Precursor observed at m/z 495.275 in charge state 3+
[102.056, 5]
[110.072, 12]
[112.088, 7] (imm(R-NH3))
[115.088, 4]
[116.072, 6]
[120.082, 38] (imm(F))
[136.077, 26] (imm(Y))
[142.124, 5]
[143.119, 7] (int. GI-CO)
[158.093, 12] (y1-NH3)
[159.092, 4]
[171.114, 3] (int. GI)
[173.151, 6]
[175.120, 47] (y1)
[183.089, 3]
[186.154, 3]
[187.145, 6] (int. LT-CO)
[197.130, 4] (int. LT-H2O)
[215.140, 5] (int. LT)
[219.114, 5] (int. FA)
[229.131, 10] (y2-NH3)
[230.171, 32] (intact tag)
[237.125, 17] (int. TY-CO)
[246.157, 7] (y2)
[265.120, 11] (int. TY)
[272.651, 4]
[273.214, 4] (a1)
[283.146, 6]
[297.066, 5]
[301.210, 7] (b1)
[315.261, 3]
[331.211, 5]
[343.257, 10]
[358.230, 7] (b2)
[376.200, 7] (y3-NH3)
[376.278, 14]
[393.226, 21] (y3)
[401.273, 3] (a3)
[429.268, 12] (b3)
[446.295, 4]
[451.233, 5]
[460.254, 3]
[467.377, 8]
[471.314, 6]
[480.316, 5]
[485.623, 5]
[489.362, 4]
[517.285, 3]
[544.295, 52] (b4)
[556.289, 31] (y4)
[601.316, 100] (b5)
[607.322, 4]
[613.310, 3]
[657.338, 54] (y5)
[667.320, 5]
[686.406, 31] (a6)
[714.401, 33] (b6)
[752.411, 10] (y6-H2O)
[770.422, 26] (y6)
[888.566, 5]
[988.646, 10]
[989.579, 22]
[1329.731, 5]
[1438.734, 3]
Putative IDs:
* [+229.1629]-AGADGILTYFAR (high)
Formula: C65[13C]4H107N16[15N]O19
Calculated mass: 1482.8034 Da
Explained intensity: 76%
Bond coverage: 11 of 11
Taxon: Cupriavidus necator
Observed mass: 1482.803 Da

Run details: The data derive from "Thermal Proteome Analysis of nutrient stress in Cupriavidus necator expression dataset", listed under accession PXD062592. Biological source: Cupriavidus necator H16. The sample: strain: H16; material: cells. The proteins underwent trypsin digestion. Data acquired on Q Exactive. The peak lists were processed by MaxQuant, which moves fragments of known charge to their 1+ m/z.